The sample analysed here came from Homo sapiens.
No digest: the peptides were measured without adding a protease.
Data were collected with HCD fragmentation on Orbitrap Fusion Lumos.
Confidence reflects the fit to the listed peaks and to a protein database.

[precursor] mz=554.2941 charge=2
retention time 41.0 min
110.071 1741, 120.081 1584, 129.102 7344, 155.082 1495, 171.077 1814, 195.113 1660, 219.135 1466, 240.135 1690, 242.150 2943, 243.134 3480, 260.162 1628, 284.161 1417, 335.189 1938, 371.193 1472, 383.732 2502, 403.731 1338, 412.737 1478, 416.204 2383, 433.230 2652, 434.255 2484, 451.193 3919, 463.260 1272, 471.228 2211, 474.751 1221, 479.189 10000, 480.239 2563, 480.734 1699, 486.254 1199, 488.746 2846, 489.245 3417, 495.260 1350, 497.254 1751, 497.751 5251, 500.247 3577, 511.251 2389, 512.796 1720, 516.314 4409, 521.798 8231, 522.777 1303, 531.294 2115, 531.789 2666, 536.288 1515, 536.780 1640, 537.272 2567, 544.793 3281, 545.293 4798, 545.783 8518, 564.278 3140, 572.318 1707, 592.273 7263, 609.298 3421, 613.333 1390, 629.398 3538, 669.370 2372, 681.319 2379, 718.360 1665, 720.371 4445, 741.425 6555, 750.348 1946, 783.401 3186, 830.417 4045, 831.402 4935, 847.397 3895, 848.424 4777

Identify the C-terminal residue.
Leucine or isoleucine, L/I.

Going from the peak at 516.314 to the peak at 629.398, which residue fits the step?
The gap comes to 113.084. The residue that fits is leucine or isoleucine (L/I), residue mass 113.084.

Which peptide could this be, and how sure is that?
1. (pyro)-QETHLKQQL (very high)

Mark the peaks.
{"110.071": "imm. H", "242.150": "y(2)-H2O", "243.134": "y(2)-NH3", "260.162": "y(2)", "371.193": "y(3)-NH3", "383.732": "y(6)^2", "416.204": "b(7)-NH3^2", "434.255": "y(7)^2", "451.193": "a(4)", "479.189": "b(4)", "488.746": "b(8)^2", "489.245": "b(8)^2 M+1", "516.314": "y(4)", "545.293": "p-H2O^2", "545.783": "p-NH3^2", "564.278": "a(5)", "592.273": "b(5)", "629.398": "y(5)", "720.371": "b(6)", "830.417": "b(7)-H2O", "831.402": "b(7)-NH3", "848.424": "b(7)"}

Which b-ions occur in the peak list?
b4, b5, b6, b7 and b8.

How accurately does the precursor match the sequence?
The m/z calculates to 554.2933, so the error is +1.5 ppm.

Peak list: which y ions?
y2, y4, y5, y6 and y7.

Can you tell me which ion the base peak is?
m/z 479.189: b(4), the first 4 residues (QETH), charge 1+.